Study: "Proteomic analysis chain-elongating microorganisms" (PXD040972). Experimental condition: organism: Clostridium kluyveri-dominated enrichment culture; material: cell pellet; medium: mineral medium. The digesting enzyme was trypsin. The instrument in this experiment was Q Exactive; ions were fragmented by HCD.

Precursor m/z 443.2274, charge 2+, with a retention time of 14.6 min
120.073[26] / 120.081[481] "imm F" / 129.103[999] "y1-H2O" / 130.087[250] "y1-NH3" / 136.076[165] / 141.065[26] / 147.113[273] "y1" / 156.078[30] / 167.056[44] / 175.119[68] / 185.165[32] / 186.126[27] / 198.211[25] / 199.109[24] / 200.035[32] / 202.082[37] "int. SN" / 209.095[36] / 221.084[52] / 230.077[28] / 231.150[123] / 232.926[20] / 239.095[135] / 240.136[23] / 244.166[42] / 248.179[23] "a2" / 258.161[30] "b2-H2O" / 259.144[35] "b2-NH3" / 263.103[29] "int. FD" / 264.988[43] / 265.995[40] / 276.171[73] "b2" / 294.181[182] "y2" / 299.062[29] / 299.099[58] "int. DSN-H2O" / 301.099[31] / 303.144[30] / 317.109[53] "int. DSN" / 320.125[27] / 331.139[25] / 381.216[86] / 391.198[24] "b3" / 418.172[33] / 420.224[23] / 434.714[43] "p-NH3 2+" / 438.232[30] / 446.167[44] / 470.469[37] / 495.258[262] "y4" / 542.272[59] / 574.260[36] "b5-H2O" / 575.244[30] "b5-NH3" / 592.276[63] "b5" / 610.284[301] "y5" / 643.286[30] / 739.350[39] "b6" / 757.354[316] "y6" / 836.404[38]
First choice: KFDSNFK - 70% / KDFSNFK - 5%
Measured neutral mass: 884.440 Da